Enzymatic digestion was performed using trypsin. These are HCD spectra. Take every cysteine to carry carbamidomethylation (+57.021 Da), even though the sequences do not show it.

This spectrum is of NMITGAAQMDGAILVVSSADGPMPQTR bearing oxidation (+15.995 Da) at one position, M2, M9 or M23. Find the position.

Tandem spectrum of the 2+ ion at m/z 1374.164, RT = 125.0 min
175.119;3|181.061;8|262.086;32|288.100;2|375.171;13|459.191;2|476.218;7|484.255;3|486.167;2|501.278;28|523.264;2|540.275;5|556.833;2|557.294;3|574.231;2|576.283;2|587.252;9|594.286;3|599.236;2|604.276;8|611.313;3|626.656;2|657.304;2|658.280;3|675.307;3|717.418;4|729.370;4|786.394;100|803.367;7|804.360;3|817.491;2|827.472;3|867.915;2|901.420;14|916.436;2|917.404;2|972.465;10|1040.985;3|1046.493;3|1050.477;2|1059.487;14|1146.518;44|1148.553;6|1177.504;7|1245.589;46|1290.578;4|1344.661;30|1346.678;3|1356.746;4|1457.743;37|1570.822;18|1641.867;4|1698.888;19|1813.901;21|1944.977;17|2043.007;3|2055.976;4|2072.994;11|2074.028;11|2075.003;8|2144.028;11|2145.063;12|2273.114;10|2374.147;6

The modification lies on M2, hence NM(ox)ITGAAQMDGAILVVSSADGPMPQTR. The ions b2 at 262.086, b3 at 375.171 and y19 at 1944.977 fit M2 and not M9. A fit to y7 at 786.394, y11 at 1146.518 and y12 at 1245.589 is obtained with M2 and not with M23.

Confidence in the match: 99%
Peak assignments: 786.394 = y7; 1245.589 = y12; 1146.518 = y11; 1457.743 = y14; 262.086 = b2; 1344.661 = y13; 501.278 = y4; 1813.901 = y18; 1698.888 = y17; 1570.822 = y15; 1944.977 = y19; 1059.487 = y10; 901.420 = y8; 375.171 = b3; 2144.028 = y21; 2072.994 = y20; 972.465 = y9; 587.252 = b6-NH3; 604.276 = b6; 803.367 = b8; 1177.504 = b12; 476.218 = b4; 540.275 = b6-CH4SO; 729.370 = y6; 2055.976 = y20-NH3; 1290.578 = b13; 1641.867 = y16; 675.307 = b7; 658.280 = b7-NH3; 611.313 = b7-CH4SO; 484.255 = y4-NH3; 175.119 = y1; 657.304 = b7-H2O; 576.283 = a6; 459.191 = b4-NH3